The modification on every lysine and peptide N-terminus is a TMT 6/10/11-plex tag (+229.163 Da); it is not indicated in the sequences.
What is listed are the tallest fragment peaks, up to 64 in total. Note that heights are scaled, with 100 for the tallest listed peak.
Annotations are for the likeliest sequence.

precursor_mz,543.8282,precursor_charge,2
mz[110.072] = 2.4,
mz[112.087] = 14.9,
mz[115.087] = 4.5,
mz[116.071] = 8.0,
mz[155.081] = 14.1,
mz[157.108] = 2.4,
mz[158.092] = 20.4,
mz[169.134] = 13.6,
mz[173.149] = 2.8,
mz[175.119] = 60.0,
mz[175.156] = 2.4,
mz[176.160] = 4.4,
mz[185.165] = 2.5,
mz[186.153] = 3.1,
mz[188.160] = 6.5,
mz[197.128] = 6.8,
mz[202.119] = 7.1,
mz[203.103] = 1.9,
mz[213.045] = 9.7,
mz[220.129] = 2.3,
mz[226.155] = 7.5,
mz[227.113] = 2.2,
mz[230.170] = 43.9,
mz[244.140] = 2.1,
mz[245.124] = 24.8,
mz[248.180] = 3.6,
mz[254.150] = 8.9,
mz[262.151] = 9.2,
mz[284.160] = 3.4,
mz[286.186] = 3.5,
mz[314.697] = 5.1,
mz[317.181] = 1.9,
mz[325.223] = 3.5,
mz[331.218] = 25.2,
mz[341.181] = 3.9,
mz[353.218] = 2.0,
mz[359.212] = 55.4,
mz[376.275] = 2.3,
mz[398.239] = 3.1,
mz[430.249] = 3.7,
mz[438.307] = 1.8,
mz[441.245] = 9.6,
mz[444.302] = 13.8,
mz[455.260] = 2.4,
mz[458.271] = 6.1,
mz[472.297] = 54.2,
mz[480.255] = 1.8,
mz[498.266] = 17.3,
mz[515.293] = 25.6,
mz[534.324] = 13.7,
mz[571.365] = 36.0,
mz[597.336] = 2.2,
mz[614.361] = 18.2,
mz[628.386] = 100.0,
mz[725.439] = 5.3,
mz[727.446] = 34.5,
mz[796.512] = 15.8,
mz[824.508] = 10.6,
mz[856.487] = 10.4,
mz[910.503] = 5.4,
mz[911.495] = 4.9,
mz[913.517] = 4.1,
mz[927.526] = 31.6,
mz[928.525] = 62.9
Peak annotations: 175.119 y(1) +R | 331.218 y(2) +R | 359.212 b(1) +E | 458.271 b(2) +V | 515.293 b(3) +G | 628.386 b(4) +L | 157.108 y(1)-H2O | 158.092 y(1)-NH3 | 398.239 VGLQ internal | 112.087 imm. R-NH3 | 230.170 cleaved tag
Best candidate: EVGLQRR
ID confidence: fairly high, 95%
Modifications: only the fixed ones; Explained intensity: 40%; Backbone bonds with an ion: 6 of 6; From protein: Otogelin (OTOG, F6QL90); Residues: 2880-2886; Protein's organism: Equus caballus; Stretches of unproven order: none
Further peaks fit a co-eluting peptide: ELVGPVSR (2+), giving 262.151 y(2) | 472.297 b(2) | 571.365 b(3) | 614.361 y(6) | 725.439 b(5) | 727.446 y(7) | 824.508 b(6)

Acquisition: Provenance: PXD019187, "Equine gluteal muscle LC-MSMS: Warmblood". Species sampled: Equus caballus. Recorded for this sample: strain: Warmblood; material: gluteus medius muscle; mixed groups: myofibrillar myopathy and control horses in one TMT10 set; extract: RIPA buffer protein extract, tryptic peptides. enzyme=trypsin. MS/MS acquired on Q Exactive HF.